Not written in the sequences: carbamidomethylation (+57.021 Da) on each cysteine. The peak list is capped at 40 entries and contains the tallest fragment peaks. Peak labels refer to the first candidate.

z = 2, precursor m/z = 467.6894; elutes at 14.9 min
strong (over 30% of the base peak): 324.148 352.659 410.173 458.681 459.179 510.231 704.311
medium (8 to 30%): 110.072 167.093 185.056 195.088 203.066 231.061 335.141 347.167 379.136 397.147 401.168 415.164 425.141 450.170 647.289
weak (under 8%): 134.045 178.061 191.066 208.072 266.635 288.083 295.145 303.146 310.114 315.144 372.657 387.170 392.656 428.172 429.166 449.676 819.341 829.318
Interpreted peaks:
mz,ion
510.231,y4
352.659,y6^2
410.173,y7^2
324.148,y5^2
459.179,precursor-H2O^2+i
704.311,y6
458.681,precursor-H2O^2
110.072,immonium H
647.289,y5
231.061,b2
347.167,y3
397.147,a4
195.088,GH internal
401.168,b7^2
203.066,a2
425.141,b4
167.093,GH-CO internal
372.657,b6^2
392.656,b7-NH3^2
191.066,y2
134.045,y1
310.114,DGH internal
819.341,y7
315.144,y5-H2O^2
288.083,b3
Sequences that fit:
1) N(+0.98)DGHYRGD (very strong, 99%)
Molecular formula: C37H51N13O16; Theoretical neutral mass: 933.3577 Da; Precursor mass error: +7.0 ppm; Matched intensity: 86%; Bonds covered: 7 of 7; Protein match: Transgelin (TAGLN, Q01995); Observed mass: 933.364 Da; Residues the ladder does not order: none

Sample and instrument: This one is from Homo sapiens. Sample conditions: material: prostate tissue, FFPE radical prostatectomy; extract: whole cell protein extract, FASP digest; method: super-SILAC spike-in, SAX fractionation, Q Exactive. Precursors were fragmented using HCD.